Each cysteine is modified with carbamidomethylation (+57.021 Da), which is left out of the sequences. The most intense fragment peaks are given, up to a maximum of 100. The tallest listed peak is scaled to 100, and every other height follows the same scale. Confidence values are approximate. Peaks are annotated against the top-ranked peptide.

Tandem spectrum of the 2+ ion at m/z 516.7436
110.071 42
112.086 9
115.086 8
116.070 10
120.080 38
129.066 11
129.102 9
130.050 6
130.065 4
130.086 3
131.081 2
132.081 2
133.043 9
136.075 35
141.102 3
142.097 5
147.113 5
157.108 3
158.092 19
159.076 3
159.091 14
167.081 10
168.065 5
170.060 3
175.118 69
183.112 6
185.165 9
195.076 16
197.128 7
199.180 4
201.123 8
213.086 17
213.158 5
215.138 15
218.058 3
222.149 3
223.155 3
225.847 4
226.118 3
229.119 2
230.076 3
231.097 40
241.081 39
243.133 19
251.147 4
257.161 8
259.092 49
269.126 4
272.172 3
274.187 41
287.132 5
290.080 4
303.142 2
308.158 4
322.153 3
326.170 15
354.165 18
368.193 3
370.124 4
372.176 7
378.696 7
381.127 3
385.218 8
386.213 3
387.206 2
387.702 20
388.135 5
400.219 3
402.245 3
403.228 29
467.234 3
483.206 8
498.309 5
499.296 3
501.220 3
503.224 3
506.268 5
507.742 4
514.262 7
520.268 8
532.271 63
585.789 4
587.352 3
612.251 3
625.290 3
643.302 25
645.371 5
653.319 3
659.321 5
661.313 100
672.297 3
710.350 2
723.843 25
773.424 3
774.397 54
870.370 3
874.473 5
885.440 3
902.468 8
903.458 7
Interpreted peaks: {"imm(R-NH3)": 112.09, "y1-H2O": 157.11, "y1-NH3": 158.09, "y1": 175.12, "internal EV-CO": 201.12, "internal EI-CO": 215.14, "internal EV": 229.12, "a2": 231.10, "b2-H2O": 241.08, "internal EI": 243.13, "y2-NH3": 257.16, "b2": 259.09, "y2": 274.19, "y5-H2O++": 322.15, "b3-H2O": 354.17, "internal EEE-H2O": 370.12, "b3": 372.18, "y6-H2O++": 378.70, "y3-H2O": 385.22, "y6++": 387.70, "internal EEE": 388.14, "y3": 403.23, "b4-H2O": 483.21, "b4": 501.22, "parent-H2O++": 507.74, "y4-H2O": 514.26, "y4": 532.27, "b5-H2O": 612.25, "y5-H2O": 643.30, "y5": 661.31, "y6": 774.40}
Top hit: EEIEEEVR
Confidence: high, 99%
Mods: none | Monoisotopic mass: 1031.4771 Da | Intensity explained: 59% | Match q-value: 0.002 | Precursor neutral mass: 1031.473 Da | Termini: one end was not made by the enzyme

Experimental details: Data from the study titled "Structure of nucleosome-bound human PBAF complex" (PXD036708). Sampled organism(s): Homo sapiens. Sample conditions: strain: Expi293F; material: purified recombinant PBAF complex bound to acetylated nucleosome; treatment: DSS cross-linking with ADP-BeF3. Digestion: trypsin. The peptide ions were fragmented by HCD; the mass spectrometer was Q Exactive.